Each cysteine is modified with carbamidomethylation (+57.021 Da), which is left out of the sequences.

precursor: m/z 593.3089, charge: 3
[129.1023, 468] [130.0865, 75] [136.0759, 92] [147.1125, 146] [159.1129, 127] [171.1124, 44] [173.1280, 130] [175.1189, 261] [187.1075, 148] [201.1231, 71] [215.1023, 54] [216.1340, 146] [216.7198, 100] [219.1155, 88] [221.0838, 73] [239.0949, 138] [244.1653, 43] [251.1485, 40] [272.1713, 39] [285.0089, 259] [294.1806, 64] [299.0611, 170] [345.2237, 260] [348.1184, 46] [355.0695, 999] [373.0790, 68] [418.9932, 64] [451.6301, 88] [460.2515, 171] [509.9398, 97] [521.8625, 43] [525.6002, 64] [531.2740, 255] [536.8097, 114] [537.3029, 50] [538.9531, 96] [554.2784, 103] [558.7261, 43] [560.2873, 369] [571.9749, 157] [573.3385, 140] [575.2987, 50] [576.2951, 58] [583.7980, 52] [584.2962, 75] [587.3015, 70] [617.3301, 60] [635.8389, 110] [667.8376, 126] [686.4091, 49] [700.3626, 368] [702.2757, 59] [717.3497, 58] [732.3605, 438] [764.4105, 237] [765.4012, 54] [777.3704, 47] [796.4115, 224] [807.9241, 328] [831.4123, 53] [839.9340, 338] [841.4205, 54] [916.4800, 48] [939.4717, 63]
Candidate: VSKEM[+15.9949]DRETLIDVAR
Probability: 99%
Mods: oxidation on M5
Theoretical neutral mass: 1776.9040 Da
Precursor mass error: +0.5 ppm
Backbone bonds with an ion: 9 of 14
Protein: T-complex protein 1 subunit zeta (Cct6a, P80317)
Residues: 139-153
Protein's organism: Mus musculus
Order not shown by the fragments: M5-D6, R7-L10, V13-A14
Labelled peaks:
- y1, 175.1189
- y3, 345.2237
- y4, 460.2515
- y5, 573.3385
- y9^2, 536.8097
- y11^2, 667.8376
- y12^2, 732.3605
- y13^2, 796.4115
- y13^3, 531.2740
- y14^2, 839.9340
- y14^3, 560.2873
- b2, 187.1075
- b12^2, 717.3497
- y11-64^2, 635.8389
- y12-64^2, 700.3626
- y13-64^2, 764.4105
- y14-64^2, 807.9241
- y14-17^2, 831.4123
- a2, 159.1129
- p-64^3, 571.9749
- p-18^3, 587.3015

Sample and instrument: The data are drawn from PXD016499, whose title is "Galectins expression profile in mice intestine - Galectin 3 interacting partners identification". Taxon: Mus musculus. Sample conditions: strain: C57BL/6; material: jejunum enterocytes. Digestion was done with trypsin. Tandem mass spectra were obtained by HCD.